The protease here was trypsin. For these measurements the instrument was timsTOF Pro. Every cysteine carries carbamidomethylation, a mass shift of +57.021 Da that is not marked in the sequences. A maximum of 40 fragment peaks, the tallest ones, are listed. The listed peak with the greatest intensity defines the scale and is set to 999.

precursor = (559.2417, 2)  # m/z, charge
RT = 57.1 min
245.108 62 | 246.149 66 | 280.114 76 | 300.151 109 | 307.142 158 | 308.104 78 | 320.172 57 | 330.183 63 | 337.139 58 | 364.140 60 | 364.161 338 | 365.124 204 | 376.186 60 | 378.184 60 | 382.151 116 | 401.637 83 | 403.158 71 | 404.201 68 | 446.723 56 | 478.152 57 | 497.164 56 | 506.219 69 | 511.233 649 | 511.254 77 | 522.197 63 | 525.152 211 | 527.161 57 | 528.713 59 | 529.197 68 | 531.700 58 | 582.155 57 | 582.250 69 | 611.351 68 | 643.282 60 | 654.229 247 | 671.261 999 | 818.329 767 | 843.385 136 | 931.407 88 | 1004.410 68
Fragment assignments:
b3: 300.151
y2: 307.142
internal FC: 308.104
y3: 364.161
internal CFG: 365.124
internal DLF: 376.186
y4: 511.233
internal CFGC: 525.152
y5-NH3: 654.229
y5: 671.261
y6: 818.329
y7: 931.407
Proposed peptides:
#1 ADLFCFGCK 99%
Modified residues: only the fixed ones; Formula: C49H72N12O14S2; Error: -3.9 ppm; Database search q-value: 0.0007; Measured neutral mass: 1116.469 Da; Order taken from the database: A1-D2, C8-K9